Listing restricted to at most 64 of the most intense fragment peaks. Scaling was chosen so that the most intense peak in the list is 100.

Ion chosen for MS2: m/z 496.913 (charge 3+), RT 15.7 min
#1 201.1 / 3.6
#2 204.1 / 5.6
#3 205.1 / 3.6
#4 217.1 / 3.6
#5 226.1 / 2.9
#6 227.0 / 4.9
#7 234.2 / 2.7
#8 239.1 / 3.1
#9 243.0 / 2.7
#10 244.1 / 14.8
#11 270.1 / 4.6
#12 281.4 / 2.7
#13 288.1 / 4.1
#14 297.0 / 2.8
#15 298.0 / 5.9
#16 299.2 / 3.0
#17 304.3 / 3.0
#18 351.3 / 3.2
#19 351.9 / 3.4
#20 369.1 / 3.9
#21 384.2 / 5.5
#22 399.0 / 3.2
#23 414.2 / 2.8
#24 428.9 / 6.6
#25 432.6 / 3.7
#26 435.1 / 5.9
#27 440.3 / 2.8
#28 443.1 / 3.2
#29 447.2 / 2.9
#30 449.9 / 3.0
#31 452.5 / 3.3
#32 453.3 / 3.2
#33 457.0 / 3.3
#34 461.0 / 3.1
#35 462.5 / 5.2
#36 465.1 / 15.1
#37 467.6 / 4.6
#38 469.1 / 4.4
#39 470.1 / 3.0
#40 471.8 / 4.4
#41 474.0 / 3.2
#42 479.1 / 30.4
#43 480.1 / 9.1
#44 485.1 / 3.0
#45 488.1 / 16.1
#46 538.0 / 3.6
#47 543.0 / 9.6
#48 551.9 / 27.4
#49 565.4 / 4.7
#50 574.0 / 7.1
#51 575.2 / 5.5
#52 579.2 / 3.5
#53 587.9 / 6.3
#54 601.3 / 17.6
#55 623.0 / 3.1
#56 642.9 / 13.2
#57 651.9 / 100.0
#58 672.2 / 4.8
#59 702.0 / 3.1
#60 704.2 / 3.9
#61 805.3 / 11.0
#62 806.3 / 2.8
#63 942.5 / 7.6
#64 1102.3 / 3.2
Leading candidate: SVTVC[+57.0215]HTESGQRK [high, 99%]
Modifications: carbamidomethylation on C5
Intensity explained: 47%
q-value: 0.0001
Source protein: Ferredoxin--NADP reductase 1 (ycgT, O31475)
Residues: 225-237
Protein's organism: Bacillus subtilis
Measured neutral mass: 1487.717 Da
Ions assigned: 369.1 is b4-H2O, 471.8 is y8^2, 488.1 is y4, 543.0 is y9-H2O^2 or y9-NH3^2, 551.9 is y9^2, 601.3 is y10^2, 642.9 is y11-H2O^2, 651.9 is y11^2, 704.2 is y6, 805.3 is y7, 806.3 is y7 13C, 942.5 is y8, 1102.3 is y9

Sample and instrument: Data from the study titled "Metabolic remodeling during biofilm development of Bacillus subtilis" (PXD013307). This sample is of Bacillus subtilis subsp. subtilis NCIB 3610 = ATCC 6051 = DSM 10 origin. The sample: strain: NCIB 3610; material: pellicle biofilm cells; time: 28 h. Protease: trypsin. The spectra were recorded with HCD fragmentation. Fragments were measured at unit resolution, so match them within 0.5 m/z.